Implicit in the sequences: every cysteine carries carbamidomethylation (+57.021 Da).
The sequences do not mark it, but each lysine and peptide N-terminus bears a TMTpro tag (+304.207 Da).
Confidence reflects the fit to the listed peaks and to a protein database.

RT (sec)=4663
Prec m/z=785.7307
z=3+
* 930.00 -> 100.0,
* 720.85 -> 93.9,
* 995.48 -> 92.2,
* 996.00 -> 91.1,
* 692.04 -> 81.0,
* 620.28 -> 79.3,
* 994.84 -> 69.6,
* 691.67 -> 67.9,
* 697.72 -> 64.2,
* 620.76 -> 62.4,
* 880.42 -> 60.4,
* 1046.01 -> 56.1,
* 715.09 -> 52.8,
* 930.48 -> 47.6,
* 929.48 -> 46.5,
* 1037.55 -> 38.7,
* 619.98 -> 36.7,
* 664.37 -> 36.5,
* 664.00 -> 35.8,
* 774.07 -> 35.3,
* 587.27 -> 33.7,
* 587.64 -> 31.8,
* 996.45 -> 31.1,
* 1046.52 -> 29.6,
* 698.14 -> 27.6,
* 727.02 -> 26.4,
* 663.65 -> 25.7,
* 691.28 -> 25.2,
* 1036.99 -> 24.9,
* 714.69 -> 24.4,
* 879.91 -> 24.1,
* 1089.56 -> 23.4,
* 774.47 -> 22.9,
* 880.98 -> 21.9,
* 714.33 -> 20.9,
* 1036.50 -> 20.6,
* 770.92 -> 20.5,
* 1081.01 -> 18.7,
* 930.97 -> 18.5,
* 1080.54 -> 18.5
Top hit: KYHLGLCYDVMTSC
Certainty: toss-up
Neutral mass: 2354.170 Da
Matched peaks:
930.00 → b10++
995.48 → b11++
620.28 → b10+++
697.72 → b12+++
880.42 → b9++
1046.01 → b12++
1037.55 → b3+
664.00 → b11+++
587.27 → b9+++
1089.56 → b13++

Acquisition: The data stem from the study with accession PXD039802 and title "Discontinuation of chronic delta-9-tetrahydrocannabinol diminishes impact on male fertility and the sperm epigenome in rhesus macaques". The sample was sourced from Macaca mulatta. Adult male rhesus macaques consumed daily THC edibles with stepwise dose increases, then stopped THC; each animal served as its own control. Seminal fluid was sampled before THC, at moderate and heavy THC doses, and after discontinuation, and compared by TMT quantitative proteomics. Experimental condition: run type: fraction series; material: seminal fluid; mixed conditions: pre-THC, moderate THC, heavy THC and post-discontinuation samples plus pooled reference. Cleaved with trypsin. Data acquired on Orbitrap Fusion. The fragment scans are low resolution (about ±0.5 m/z).